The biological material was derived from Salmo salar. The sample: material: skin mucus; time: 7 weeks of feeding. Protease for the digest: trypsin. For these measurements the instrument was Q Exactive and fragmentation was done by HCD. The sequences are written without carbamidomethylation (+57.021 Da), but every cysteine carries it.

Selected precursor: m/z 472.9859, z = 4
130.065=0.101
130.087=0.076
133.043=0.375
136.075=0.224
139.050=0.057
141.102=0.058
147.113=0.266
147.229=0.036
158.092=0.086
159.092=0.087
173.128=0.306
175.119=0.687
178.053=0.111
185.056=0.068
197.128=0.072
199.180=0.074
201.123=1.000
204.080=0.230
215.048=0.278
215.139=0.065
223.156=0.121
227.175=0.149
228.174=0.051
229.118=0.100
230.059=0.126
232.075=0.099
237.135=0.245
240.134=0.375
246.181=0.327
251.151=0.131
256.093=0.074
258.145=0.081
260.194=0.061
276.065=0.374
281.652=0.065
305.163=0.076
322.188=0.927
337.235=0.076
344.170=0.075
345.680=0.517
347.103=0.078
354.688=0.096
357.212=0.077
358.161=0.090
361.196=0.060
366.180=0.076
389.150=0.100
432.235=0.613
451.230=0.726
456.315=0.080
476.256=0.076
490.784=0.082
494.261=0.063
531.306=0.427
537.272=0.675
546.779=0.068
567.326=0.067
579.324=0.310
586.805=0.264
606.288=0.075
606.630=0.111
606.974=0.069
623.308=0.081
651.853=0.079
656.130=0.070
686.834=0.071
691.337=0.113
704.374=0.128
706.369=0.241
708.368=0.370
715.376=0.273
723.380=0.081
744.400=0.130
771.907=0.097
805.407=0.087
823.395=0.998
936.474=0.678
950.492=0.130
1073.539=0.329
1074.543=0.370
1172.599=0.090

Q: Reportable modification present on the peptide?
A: Negative.

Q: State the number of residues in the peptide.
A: 15 residues long.

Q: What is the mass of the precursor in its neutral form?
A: Multiplying (m/z − 1.00728) by 4 gives a neutral mass of 1887.914 Da.

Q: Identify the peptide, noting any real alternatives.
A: ACDLEKVHLDEKEFR
Reliability: very strong
Also possible: nothing close

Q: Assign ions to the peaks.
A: Imm-C(cam) = 133.043, y1-NH3 = 158.092, y1 = 175.119, int DL-CO = 201.123, a2 = 204.080, int HL-CO = 223.156, int DL = 229.118, b2 = 232.075, int VH = 237.135, int EK-H2O = 240.134, int HL = 251.151, int EK = 258.145, int CD = 276.065, y4-NH3^2+ = 281.652, y2-NH3 = 305.163, y2 = 322.188, y5-H2O^2+ = 345.680, b3 = 347.103, y5^2+ = 354.688, int EKV = 357.212, int DLE = 358.161, int HLD = 366.180, int CDL = 389.150, y3 = 451.230, y8^2+ = 537.272, y4 = 579.324, y9^2+ = 586.805, y14^3+ = 606.630, y5-NH3 = 691.337, y11-H2O^2+ = 706.369, y5 = 708.368, y11^2+ = 715.376, y6 = 823.395, y7 = 936.474, y8 = 1073.539, y8 isotope = 1074.543, y9 = 1172.599

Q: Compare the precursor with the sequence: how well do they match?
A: m/z (calc) = 472.9860; error = -0.2 ppm.

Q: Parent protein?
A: Transaldolase (LOC106587773, A0ABM3E089), residues 282 to 296; number of other genes with the same peptide: 1.

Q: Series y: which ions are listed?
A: y1, y2, y3, y4, y5, y6, y7, y8, y9, y11 and y14.